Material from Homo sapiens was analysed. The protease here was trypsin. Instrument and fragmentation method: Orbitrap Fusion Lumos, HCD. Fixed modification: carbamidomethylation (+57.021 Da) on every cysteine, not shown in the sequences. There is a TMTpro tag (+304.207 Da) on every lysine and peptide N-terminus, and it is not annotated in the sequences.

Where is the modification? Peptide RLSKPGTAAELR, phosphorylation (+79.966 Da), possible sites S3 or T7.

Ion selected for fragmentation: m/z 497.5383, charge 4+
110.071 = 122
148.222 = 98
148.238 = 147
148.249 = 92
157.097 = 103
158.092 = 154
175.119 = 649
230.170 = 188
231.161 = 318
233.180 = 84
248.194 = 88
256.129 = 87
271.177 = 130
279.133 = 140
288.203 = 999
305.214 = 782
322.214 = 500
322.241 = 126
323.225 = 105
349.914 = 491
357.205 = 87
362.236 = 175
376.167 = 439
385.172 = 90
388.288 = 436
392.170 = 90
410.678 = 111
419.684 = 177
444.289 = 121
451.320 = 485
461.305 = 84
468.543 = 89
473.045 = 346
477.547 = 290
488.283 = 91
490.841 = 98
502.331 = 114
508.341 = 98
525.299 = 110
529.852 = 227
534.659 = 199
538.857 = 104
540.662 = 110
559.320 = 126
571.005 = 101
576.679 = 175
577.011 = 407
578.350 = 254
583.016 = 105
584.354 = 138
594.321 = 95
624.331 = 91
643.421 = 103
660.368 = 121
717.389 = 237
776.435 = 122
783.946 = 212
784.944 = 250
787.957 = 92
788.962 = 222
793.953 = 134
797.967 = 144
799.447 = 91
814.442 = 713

For y6 at 660.368, y7 at 717.389 and y8 at 814.442, S3 gives a match and placement on T7 gives none. The answer is S3, corresponding to RLS[+79.9663]KPGTAAELR.

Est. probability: 0.99
Fragment ions: {"158.092": "y1-NH3", "175.119": "y1", "231.161": "b1^2+", "256.129": "internal PGT", "271.177": "y2-NH3", "288.203": "y2", "305.214": "cleaved tag", "322.214": "b3-H3PO4^2+", "473.045": "p-H3PO4^4+", "488.283": "y4", "559.320": "y5", "578.350": "b4-H2O^2+", "643.421": "b3-H3PO4", "660.368": "y6", "717.389": "y7", "814.442": "y8"}